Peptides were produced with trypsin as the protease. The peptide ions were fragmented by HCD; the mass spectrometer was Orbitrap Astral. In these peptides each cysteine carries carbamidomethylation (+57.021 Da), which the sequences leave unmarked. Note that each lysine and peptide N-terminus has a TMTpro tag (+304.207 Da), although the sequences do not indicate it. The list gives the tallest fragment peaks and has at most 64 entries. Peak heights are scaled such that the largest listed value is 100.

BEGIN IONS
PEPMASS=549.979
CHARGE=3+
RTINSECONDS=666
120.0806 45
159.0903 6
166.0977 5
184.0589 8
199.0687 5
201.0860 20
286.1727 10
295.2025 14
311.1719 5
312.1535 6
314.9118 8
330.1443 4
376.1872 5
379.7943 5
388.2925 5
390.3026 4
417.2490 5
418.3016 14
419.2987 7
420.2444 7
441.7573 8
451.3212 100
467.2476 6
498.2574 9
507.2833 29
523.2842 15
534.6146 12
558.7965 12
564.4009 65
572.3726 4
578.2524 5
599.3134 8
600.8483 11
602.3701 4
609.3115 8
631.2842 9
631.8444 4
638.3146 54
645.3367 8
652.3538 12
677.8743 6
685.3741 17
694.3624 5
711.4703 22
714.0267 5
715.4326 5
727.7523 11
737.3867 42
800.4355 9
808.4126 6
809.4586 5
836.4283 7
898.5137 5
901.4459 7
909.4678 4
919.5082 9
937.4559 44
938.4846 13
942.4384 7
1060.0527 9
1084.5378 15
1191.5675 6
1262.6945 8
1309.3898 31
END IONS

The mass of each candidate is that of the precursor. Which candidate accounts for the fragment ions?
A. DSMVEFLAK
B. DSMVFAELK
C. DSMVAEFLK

The answer is C, DSMVAEFLK. For the b and y ions, the match counts are 5 for A, 7 for B and 10 for C.

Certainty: 99%
Assignments: 120.0806 = imm(F), 201.0860 = internal AE, 420.2444 = b1, 451.3212 = y1, 507.2833 = b2, 564.4009 = y2, 638.3146 = b3, 711.4703 = y3, 737.3867 = b4, 808.4126 = b5, 909.4678 = a6, 937.4559 = b6, 1084.5378 = b7